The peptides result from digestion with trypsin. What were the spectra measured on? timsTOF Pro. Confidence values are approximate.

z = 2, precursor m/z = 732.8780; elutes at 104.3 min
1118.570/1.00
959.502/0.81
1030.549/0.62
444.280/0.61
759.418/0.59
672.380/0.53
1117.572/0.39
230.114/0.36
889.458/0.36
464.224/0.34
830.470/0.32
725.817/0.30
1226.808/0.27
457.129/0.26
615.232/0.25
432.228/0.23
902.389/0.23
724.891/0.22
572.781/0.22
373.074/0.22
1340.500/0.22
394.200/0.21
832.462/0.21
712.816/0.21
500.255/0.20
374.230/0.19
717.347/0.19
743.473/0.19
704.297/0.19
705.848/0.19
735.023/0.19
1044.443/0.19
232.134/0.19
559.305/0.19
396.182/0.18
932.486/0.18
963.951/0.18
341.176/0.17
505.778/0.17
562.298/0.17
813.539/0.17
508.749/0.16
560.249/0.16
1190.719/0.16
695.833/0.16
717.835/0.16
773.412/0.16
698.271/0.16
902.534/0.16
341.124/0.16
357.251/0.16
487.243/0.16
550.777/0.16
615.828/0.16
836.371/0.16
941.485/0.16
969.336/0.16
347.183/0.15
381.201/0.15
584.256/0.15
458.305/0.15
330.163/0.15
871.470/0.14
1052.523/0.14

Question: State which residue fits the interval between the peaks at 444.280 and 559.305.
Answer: Gap of 115.025 observed, consistent with residue mass 115.027 for aspartate (D).

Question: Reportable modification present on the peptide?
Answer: Modifications to report: none.

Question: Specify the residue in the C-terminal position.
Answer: It is lysine (K).

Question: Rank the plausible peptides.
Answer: FSISAEASLDSPLK 0.99

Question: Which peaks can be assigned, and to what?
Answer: 357.251: y3+ | 444.280: y4+ | 559.305: y5+ | 672.380: y6+ | 759.418: y7+ | 830.470: y8+ | 959.502: y9+ | 1030.549: y10+ | 1117.572: y11+ | 615.828: y12++ | 941.485: y9-H2O+ | 550.777: y11-NH3++

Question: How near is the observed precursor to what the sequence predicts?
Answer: Computed m/z 732.8827, giving -6.4 ppm error.

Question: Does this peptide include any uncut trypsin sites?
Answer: No, none.

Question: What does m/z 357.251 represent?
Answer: Identity of m/z 357.251: y3+ - the last 3 residues (PLK), charge 1+.

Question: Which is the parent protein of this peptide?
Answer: Serpin family A member 4 (LOC116046957, A0A8C9YKM6, Sander lucioperca), residues 305 to 318.